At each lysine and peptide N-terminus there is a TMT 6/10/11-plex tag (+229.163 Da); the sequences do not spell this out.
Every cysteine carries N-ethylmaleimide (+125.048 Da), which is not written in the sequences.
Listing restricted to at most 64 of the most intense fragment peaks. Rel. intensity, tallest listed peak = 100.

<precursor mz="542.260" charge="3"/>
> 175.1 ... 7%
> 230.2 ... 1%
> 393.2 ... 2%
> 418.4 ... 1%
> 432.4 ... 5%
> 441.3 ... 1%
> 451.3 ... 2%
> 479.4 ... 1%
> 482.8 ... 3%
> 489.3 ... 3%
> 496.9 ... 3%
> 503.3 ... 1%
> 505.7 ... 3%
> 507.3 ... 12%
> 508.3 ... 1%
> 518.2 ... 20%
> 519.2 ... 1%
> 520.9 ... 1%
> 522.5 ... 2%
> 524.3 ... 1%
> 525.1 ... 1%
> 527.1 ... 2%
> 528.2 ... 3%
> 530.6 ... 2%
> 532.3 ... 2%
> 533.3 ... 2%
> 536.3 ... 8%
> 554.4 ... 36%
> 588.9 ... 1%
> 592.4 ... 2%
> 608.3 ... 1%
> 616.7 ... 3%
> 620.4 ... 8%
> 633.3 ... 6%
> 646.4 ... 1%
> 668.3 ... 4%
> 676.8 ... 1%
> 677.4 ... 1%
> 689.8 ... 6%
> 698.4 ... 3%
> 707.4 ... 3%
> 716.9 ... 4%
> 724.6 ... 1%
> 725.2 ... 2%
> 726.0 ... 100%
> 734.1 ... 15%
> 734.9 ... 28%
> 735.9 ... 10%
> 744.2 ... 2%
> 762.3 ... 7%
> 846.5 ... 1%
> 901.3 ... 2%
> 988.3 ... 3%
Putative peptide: YNISREDCDR
Chance of being right: 99%
Backbone bonds with an ion: 9 of 9; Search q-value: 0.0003; From protein: 3-ketoacyl-CoA thiolase, mitochondrial (Acaa2, Q8BWT1); Observed mass: 1623.758 Da; Stretches of unproven order: none
Peak identities:
b9++	726.0
b7++	554.4
y3	518.2
b2	507.3
precursor-H2O+++	536.3
b3	620.4
y1	175.1
y5	762.3
y4	633.3
b5++	432.4
b8++	668.3
b9-H2O++	716.9
b6++	496.9
b2-H2O	489.3
b4	707.4
y9++	616.7
y3 13C	519.2
b2 13C	508.3

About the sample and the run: The sample under study is from Mus musculus. enzyme=trypsin. Mass spectrometer: LTQ Orbitrap Velos. Fragmentation method: CID. The fragment scans are low resolution (about ±0.5 m/z).